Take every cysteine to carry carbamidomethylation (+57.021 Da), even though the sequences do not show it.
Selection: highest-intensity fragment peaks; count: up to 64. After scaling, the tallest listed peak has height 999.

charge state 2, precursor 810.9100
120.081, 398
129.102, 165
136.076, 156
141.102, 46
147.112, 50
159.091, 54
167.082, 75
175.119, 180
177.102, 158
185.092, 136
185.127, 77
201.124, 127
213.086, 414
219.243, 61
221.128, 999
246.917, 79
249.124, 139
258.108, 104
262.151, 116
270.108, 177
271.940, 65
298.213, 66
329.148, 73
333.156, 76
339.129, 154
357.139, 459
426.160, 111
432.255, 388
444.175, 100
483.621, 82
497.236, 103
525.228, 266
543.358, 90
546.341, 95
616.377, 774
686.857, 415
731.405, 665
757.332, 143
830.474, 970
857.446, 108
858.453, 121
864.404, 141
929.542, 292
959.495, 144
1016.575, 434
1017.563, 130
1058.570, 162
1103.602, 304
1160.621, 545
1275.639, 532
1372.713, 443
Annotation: y_1 +R 175.119; y_2 +S 262.151; y_4 +GI 432.255; y_6 +AI 616.377; y_7 +D 731.405; y_8 +V 830.474; y_9 +V 929.542; y_10 +S 1016.575; y_11 +S 1103.602; y_12 +G 1160.621; y_14 +PD 1372.713; y_14²⁺ 686.857; b_2 +TF 249.124; a_2 221.128; int. PD-CO 185.092; int. AI 185.127; int. IS 201.124; int. PD 213.086; int. PDG 270.108; int. PDGS 357.139; int. PDGSS 444.175; imm F 120.081
Candidate: TFPDGSSVVDAIGISR
Confidence: 0.90
Mods: none
Elemental formula: C70H113N19O25
Mass error: -6.2 ppm
Matched intensity: 70%
From protein: LON peptidase N-terminal domain and RING finger protein 2 (LONRF2, Q1L5Z9)
Species: Homo sapiens
Order taken from the database: T1-F2, P3-D4, A11-I12, G13-I14

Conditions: Sample: Homo sapiens. Recorded for this sample: material: cultured cells; fraction: HILIC fraction 10. Digestion protease: trypsin. Fragmentation by HCD.